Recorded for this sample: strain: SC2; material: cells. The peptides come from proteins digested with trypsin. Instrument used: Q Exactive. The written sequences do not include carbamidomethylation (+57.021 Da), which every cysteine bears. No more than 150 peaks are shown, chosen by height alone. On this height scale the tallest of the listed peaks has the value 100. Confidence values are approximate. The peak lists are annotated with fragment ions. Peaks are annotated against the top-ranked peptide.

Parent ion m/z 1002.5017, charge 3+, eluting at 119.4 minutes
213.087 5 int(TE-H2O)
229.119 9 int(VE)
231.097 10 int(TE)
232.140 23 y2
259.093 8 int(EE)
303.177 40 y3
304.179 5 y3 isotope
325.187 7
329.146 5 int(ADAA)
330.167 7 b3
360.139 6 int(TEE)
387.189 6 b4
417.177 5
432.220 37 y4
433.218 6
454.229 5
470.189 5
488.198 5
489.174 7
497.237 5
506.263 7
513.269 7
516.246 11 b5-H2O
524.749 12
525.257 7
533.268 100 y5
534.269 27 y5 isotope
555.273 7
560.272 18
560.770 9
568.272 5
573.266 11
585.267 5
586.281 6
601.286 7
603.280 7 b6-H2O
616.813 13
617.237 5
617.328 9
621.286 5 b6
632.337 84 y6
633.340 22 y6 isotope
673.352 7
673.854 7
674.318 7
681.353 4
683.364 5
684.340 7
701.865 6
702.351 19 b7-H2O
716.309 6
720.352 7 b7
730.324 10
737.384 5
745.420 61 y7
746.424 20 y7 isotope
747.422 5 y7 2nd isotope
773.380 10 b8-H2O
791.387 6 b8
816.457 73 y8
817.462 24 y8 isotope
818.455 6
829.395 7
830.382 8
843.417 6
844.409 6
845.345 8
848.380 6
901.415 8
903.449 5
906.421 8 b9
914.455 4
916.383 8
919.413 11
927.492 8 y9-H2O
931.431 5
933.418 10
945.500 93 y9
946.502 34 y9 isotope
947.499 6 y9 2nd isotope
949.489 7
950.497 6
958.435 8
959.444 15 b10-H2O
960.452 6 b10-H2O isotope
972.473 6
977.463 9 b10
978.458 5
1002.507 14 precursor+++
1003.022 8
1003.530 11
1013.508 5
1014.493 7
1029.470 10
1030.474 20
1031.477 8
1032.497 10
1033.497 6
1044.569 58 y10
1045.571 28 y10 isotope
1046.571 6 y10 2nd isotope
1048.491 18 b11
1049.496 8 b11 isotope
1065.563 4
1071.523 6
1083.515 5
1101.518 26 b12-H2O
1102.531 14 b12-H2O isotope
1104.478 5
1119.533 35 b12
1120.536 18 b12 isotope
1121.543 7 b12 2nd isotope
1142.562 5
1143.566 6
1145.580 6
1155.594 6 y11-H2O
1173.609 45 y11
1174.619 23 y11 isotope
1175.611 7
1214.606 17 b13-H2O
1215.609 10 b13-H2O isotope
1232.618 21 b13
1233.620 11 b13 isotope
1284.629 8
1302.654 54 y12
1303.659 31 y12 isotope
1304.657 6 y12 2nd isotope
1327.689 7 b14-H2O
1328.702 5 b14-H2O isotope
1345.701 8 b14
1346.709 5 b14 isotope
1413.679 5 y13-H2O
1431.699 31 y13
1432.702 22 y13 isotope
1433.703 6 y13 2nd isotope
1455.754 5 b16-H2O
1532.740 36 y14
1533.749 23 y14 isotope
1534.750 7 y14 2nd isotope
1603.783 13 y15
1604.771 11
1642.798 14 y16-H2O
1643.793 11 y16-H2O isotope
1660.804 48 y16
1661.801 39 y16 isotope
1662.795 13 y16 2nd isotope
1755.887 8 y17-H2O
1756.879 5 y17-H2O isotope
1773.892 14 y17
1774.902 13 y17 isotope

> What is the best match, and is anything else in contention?
TVEGFSVADAAAILGATEEEVEALVTEAGR - secure, 98%

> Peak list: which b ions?
b3, b4, b6, b7, b8, b9, b10, b11, b12, b13 and b14.

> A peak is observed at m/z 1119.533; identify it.
The peak at m/z 1119.533 belongs to b12, i.e. the first 12 residues (TVEGFSVADAAA), charge 1+.